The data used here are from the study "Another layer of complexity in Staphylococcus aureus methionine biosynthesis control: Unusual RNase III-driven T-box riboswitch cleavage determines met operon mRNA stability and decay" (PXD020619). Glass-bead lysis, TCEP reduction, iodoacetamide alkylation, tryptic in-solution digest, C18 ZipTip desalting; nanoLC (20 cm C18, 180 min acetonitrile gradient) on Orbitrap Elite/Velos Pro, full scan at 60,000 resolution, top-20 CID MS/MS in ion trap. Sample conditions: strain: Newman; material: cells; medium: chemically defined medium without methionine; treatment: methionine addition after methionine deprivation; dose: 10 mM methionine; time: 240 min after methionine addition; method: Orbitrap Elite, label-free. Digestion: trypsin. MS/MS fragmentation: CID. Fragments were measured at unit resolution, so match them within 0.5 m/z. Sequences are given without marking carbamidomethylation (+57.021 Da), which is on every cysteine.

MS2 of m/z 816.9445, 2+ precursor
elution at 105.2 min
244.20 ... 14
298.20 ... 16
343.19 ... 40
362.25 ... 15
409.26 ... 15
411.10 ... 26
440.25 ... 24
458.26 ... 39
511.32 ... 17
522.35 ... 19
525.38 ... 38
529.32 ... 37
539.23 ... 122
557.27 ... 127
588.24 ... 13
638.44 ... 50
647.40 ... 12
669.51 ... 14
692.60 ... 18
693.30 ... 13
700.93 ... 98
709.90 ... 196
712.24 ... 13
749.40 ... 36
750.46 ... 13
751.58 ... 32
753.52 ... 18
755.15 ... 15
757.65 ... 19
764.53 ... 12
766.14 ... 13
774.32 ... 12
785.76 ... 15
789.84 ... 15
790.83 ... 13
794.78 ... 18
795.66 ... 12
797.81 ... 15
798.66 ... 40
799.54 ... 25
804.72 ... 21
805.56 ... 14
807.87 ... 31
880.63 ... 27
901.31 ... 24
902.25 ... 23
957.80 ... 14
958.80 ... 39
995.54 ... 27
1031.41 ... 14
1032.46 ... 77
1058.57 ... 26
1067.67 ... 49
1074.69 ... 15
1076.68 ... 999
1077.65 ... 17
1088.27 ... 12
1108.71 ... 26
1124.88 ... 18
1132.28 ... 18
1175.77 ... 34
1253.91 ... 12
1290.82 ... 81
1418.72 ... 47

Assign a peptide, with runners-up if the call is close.
#1 TIQDVPVEILYNTK - near certain

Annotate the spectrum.
- b3, 343.19
- y3, 362.25
- b4-H2O, 440.25
- b4, 458.26
- y4, 525.38
- a5, 529.32
- y9^2 or b5-H2O, 539.23
- b5, 557.27
- y5, 638.44
- y12-H2O^2, 700.93
- y12^2, 709.90
- y6, 751.58
- b7, 753.52
- y7, 880.63
- b9, 995.54
- y9-H2O, 1058.57
- y9, 1076.68
- y9+i, 1077.65
- b10, 1108.71
- y10, 1175.77
- y11, 1290.82
- y12, 1418.72

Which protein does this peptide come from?
Uncharacterized protein (NWMN_2063, A0A0H3KE83), residues 43 to 56.

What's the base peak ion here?
The identity of the m/z 1076.68 peak is y9: the last 9 residues (PVEILYNTK), charge 1+.

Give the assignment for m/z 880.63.
m/z 880.63: y7, the last 7 residues (EILYNTK), charge 1+.